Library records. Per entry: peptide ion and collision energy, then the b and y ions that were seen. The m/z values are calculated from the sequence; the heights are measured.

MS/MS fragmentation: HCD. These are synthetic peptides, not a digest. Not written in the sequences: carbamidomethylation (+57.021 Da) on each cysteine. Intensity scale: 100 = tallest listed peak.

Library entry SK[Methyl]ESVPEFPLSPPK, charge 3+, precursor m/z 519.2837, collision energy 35
[
147.113	10 y1
230.150	8 b2
244.166	24 y2
319.697	34 y6++
321.676	5 b6++
341.218	100 y3
359.193	9 b3
393.231	1 y7++
428.250	36 y4
446.225	20 b4
506.279	2 y9++
541.334	10 y5
545.293	52 b5
638.387	62 y6
771.388	43 b7
785.456	13 y7
914.498	4 y8
918.457	7 b8
]

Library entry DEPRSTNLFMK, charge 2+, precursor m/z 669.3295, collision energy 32
[
147.113	67 y1
245.077	9 b2
278.153	72 y2
400.680	8 b7++
425.222	21 y3
457.222	12 b8++
498.231	3 b4
530.757	2 b9++
538.306	4 y4
547.295	100 y9++
585.263	1 b5
611.816	35 y10++
652.349	4 y5
686.310	3 b6
800.353	48 b7
840.428	3 y7
913.437	73 b8
1060.506	66 b9
1093.582	5 y9
1191.546	23 b10
]

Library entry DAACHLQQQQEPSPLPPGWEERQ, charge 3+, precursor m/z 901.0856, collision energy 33
[
147.076	22 y1
187.071	7 b2
258.108	12 b3
303.178	4 y2
432.220	8 y3
451.212	26 y7++
462.703	4 b8++
499.738	100 y8++
526.733	6 b9++
555.198	12 b5
561.263	6 y4
590.762	9 b10++
655.283	5 b11++
668.282	22 b6
747.342	5 y5
796.341	24 b7
804.363	14 y6
901.416	60 y7
924.399	20 b8
998.469	79 y8
1052.458	13 b9
1111.553	5 y9
1180.516	8 b10
1208.606	19 y10
1295.638	6 y11
1309.559	15 b11
1392.691	16 y12
]

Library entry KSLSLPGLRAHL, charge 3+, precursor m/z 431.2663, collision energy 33
[
132.102	24 y1
216.134	4 b2
269.161	8 y2
329.218	2 b3
340.198	2 y3
382.232	96 y7++
416.250	7 b4
438.774	8 y8++
476.801	2 b9++
482.290	8 y9++
496.299	5 y4
512.319	7 b10++
529.334	6 b5
538.832	5 y10++
580.849	7 b11++
582.348	9 y11++
609.383	4 y5
666.405	21 y6
763.457	100 y7
876.541	5 y8
963.573	13 y9
]

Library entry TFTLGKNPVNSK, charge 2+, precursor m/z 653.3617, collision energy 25
[
147.113	8 y1
234.145	21 y2
249.123	44 b2
348.188	28 y3
350.171	37 b3
422.238	4 y8++
430.237	2 b8++
447.256	2 y4
463.255	6 b4
478.780	14 y9++
529.304	100 y10++
536.793	2 b10++
544.309	35 y5
580.309	3 b11++
602.838	18 y11++
648.372	9 b6
658.352	34 y6
762.414	18 b7
786.447	17 y7
843.468	75 y8
859.467	1 b8
956.552	32 y9
958.536	14 b9
1057.600	42 y10
1072.579	8 b10
1159.611	4 b11
]

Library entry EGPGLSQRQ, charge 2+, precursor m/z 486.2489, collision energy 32
[
147.076	8 y1
187.071	2 b2
303.178	8 y2
341.146	2 b4
393.217	45 y7++
413.214	2 b8++
421.728	3 y8++
431.236	14 y3
518.268	100 y4
631.352	23 y5
688.374	47 y6
785.426	8 y7
825.421	1 b8
842.448	2 y8
]

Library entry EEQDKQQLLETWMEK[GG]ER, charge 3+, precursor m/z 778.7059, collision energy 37
[
175.119	38 y1
259.092	7 b2
304.162	12 y2
379.669	4 b6++
387.151	3 b3
443.699	6 b7++
500.241	11 b8++
546.299	32 y3
675.342	60 y4
758.332	11 b6
806.383	100 y5
886.390	24 b7
992.462	53 y6
999.474	13 b8
1093.510	53 y7
1222.552	40 y8
1335.636	21 y9
]

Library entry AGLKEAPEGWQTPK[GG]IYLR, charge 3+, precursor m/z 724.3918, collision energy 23
[
175.119	7 y1
242.150	2 b3
288.203	4 y2
451.266	11 y3
452.274	75 y6++
499.287	4 b5
502.798	37 y7++
520.264	16 b10++
564.350	7 y4
566.827	9 y8++
570.325	24 b6
584.293	26 b11++
634.817	34 b12++
659.867	4 y9++
667.377	4 b7
688.378	6 y10++
796.420	15 b8
801.425	14 y12++
804.412	3 b14++
806.488	4 y5
836.944	7 y13++
853.441	29 b9
860.954	5 b15++
901.465	8 y14++
903.541	100 y6
965.513	5 y15++
1004.589	54 y7
1039.521	31 b10
1132.647	13 y8
1167.579	10 b11
1268.627	16 b12
]

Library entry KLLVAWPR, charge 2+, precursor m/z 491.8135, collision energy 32
[
175.119	7 y1
242.186	11 b2
272.172	9 y2
355.270	8 b3
454.339	4 b4
458.251	11 y3
525.376	1 b5
529.288	40 y4
628.357	53 y5
741.441	100 y6
854.525	51 y7
]

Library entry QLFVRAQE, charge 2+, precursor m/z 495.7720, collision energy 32
[
148.060	7 y1
242.150	5 b2
276.119	1 y2
389.218	2 b3
422.245	6 b7++
503.257	27 y4
602.326	40 y5
715.425	5 b6
749.394	100 y6
862.478	11 y7
]

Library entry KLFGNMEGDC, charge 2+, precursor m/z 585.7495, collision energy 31
[
179.048	100 y1
242.186	9 b2
294.075	28 y2
351.097	14 y3
389.255	11 b3
446.276	3 b4
480.139	7 y4
560.319	5 b5
611.180	4 y5
691.360	14 b6
820.402	14 b7
877.424	6 b8
929.313	3 y8
992.451	32 b9
]